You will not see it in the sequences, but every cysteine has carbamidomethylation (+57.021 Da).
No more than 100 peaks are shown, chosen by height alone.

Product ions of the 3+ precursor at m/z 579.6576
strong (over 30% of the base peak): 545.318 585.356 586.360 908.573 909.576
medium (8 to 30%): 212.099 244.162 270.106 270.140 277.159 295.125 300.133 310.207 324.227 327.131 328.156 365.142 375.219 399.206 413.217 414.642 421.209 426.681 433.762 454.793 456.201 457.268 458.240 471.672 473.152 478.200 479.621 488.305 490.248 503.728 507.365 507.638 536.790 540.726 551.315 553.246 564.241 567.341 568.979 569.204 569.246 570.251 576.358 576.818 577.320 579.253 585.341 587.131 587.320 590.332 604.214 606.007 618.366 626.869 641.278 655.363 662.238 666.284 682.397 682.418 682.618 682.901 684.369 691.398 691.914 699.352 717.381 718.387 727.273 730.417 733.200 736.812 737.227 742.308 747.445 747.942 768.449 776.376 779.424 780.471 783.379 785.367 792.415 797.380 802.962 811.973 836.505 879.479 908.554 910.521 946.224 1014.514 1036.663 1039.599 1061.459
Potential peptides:
  NELQTDKPIIPLVEK, 99%
PTMs: none
Molecular formula: C78H133N19O25
Theoretical neutral mass: 1735.9720 Da
Share of listed intensity explained: 27%
Precursor neutral mass: 1735.951 Da
Peak labels: 324.227 internal-PII; 375.219 y3; 454.793 y8²⁺; 488.305 y4; 567.341 y5-H2O; 569.246 b5-NH3; 576.358 y10²⁺; 576.818 b10²⁺; 577.320 b10²⁺ M+1; 585.356 y5; 618.366 y11-NH3²⁺; 626.869 y11²⁺; 682.397 y12-NH3²⁺; 682.901 y12-NH3²⁺ M+1; 747.445 y13²⁺; 747.942 y13²⁺ M+1; 802.962 y14-H2O²⁺; 811.973 y14²⁺; 908.573 y8; 909.576 y8 M+1; 1036.663 y9

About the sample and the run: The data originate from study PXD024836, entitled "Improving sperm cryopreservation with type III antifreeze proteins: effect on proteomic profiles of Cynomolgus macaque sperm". Peptides were generated by digestion with trypsin. Which instrument? timsTOF Pro.